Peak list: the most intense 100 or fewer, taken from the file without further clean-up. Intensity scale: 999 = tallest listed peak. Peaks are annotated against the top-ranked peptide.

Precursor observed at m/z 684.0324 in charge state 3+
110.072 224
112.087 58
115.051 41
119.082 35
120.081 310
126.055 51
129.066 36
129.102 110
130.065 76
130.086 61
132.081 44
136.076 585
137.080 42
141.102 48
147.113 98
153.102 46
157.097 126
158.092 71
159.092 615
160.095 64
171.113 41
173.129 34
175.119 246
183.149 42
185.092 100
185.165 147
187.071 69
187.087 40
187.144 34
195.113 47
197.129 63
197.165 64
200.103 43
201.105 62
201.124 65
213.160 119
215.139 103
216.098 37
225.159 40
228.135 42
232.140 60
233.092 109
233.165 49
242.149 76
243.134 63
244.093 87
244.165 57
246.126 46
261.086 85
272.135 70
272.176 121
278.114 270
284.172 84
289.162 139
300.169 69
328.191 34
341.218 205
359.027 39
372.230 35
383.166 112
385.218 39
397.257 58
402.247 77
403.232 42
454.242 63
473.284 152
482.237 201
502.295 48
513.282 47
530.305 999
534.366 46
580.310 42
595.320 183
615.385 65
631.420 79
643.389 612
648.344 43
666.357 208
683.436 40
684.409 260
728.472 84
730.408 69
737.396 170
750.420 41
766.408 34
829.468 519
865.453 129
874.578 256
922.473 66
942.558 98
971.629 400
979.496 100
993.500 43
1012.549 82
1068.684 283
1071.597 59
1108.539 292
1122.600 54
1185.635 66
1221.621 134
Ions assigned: y1 (175.119), y2 (232.140), y3 (289.162), y4 (402.247), y5 (473.284), y6 (530.305), y7 (643.389), y8 (829.468), y9 (942.558), y10 (1071.597), y12 (1185.635), b4 (383.166), b5 (482.237), b6 (595.320), b7 (666.357), b8 (737.396), b9 (865.453), b10 (922.473), b11 (979.496), b12 (1108.539), b13 (1221.621), y1-NH3 (158.092), y3-NH3 (272.135), y4-NH3 (385.218), y6-NH3 (513.282), b7-H2O (648.344), a5 (454.242), int(GG) (115.051), int(GA) (129.066), int(IG) (171.113), int(VL-CO) (185.165), int(GE) (187.071), int(AQ) (200.103), int(VL) (213.160), int(EL-CO) (215.139), int(LGG) (228.135), int(IGA) (242.149), int(EL) (243.134), int(GGE) (244.093), int(LW-CO) (272.176), int(LW) (300.169), immonium H (110.072), immonium R-NH3 (112.087), immonium W (159.092), immonium W M+1 (160.095)
Peptide candidates:
1. SASHVLAAQGGELWIGALGGR	almost certain, 99%
Modified residues: none; Molecular formula: C90H144N28O27; Bond coverage: 17 of 20; Observed mass: 2049.075 Da; Stretches of unproven order: S1-H4

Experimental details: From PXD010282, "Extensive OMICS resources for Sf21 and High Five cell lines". Species in the dataset: Spodoptera frugiperda and Trichoplusia ni. Digestion was done with trypsin. Note that fragments of known charge are reported as if singly charged.